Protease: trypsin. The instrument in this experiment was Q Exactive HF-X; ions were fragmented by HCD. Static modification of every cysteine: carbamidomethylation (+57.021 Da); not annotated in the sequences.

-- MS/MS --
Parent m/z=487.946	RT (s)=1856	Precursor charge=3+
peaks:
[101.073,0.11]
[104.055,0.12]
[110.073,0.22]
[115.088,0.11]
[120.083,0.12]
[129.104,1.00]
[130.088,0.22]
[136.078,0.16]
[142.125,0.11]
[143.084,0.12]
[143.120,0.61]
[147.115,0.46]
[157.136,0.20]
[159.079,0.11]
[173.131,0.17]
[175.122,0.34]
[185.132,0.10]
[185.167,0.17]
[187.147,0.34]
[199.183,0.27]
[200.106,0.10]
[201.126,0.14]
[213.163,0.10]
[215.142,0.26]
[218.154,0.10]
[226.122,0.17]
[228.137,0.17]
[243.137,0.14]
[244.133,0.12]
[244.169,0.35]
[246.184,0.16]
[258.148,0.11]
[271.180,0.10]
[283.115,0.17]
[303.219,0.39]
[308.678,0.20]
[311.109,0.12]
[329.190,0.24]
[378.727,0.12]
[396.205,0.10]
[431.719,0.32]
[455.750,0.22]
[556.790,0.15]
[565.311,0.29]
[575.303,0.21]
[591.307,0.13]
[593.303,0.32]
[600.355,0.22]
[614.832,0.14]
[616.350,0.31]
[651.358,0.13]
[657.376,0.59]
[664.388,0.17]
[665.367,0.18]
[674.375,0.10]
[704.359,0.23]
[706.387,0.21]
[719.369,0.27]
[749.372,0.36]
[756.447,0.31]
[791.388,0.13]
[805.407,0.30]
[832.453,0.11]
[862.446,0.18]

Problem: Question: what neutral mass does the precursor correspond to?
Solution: 1460.816 Da, obtained as 3 × (m/z − 1.00728).

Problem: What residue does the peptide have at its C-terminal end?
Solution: Residue: lysine (K).

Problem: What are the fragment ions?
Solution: y1+ +K at 147.115, y5+ at 600.355, y6+ +G at 657.376, y6++ at 329.190, y7+ +V at 756.447, y7++ at 378.727, b2+ +DK at 244.133, b5+ +YSV at 593.303, b6+ +I at 706.387, y1-H2O+ at 129.104, y1-NH3+ at 130.088, b2-H2O+ at 226.122, immonium Y at 136.078

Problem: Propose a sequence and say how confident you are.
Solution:
#1 DKYSVIVGPNNKK (confidence 99%)

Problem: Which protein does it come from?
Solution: Uncharacterized protein (BTBSAS_210002, A0A1D2KLT0, Brochothrix thermosphacta), residues 81 to 93.

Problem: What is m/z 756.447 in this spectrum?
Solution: m/z: 756.447 | Ion: y7+ | Description: the last 7 residues (VGPNNKK), charge 1+